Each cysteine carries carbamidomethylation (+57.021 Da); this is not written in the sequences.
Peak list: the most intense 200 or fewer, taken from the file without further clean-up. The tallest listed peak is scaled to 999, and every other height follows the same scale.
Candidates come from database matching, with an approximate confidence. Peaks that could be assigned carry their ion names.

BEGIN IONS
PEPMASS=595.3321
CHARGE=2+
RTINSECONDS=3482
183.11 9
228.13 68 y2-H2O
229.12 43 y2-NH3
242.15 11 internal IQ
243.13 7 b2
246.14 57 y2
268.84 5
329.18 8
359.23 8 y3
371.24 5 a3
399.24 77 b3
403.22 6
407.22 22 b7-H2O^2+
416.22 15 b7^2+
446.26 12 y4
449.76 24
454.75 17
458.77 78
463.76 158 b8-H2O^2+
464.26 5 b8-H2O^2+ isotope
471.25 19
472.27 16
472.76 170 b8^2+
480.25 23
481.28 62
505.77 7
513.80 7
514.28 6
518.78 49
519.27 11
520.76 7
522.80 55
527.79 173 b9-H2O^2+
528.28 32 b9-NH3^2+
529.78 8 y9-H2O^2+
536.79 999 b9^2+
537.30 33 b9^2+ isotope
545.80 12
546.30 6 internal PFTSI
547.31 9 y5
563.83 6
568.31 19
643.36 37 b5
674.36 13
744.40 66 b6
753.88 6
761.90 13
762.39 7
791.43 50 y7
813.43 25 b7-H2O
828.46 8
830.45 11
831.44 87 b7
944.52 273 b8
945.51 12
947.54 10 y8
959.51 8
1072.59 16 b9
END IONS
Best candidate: LERPFTSIQV
Chance of being right: 0.99
Next best: -
Mods: none
Theoretical neutral mass: 1188.6503 Da
Backbone bonds with an ion: 7 of 9
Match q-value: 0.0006
Source protein: Serine-repeat antigen protein 6 (SERA6, Q9TY96)
Position in protein: 282-291
Protein's organism: Plasmodium falciparum
Measured neutral mass: 1188.650 Da
Peptide ends: one end was not made by the enzyme
Residues the ladder does not order: L1-E2, P4-F5

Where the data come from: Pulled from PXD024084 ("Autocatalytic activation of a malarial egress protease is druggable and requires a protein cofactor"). This one is from Plasmodium falciparum 3D7. Experimental condition: material: schizonts (in human erythrocytes); extract: anti-HA immunoprecipitate, SDS-PAGE gel band; fraction: gel band C. Proteins were cut into peptides with trypsin. Spectra were recorded on Orbitrap Fusion Lumos using CID fragmentation.